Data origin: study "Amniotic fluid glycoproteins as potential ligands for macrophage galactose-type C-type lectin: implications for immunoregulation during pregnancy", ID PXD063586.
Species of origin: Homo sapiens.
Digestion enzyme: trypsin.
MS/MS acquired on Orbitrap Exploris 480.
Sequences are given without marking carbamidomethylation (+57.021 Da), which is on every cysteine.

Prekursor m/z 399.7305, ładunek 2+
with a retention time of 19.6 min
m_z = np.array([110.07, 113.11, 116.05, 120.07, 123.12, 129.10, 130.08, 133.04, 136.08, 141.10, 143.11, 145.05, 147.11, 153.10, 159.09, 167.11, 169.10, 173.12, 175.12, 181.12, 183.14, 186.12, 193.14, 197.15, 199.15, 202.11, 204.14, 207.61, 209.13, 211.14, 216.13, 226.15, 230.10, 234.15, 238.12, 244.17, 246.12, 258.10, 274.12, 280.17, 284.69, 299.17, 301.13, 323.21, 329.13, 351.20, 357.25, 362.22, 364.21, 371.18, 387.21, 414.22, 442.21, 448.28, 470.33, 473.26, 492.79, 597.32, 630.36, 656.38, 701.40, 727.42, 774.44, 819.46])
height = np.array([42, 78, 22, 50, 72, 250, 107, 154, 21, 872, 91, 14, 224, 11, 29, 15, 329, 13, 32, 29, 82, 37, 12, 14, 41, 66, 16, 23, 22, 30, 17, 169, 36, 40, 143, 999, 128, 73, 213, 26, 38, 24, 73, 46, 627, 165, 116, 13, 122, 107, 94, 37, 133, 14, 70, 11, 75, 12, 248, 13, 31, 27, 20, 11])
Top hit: [Delta:H(2)C(2)]-AACLLPK, probability 0.90
Calculated monoisotopic mass: 797.4469 Da | Matched intensity: 70% | From protein: Albumin (ALB, P02768) | Position in protein: 199-205 | Taxon: Homo sapiens
Annotation: 244.17 (y2), 141.10 (a2), 329.13 (b3), 169.10 (b2), 129.10 (y1-H2O), 630.36 (y5), 147.11 (y1), 274.12 (internal-CL), 226.15 (y2-H2O), 351.20 (y6²⁺), 133.04 (C(cam) immonium), 442.21 (b4), 357.25 (y3), 387.21 (internal-CLL), 301.13 (a3), 414.22 (a4), 701.40 (y6), 211.14 (internal-LP)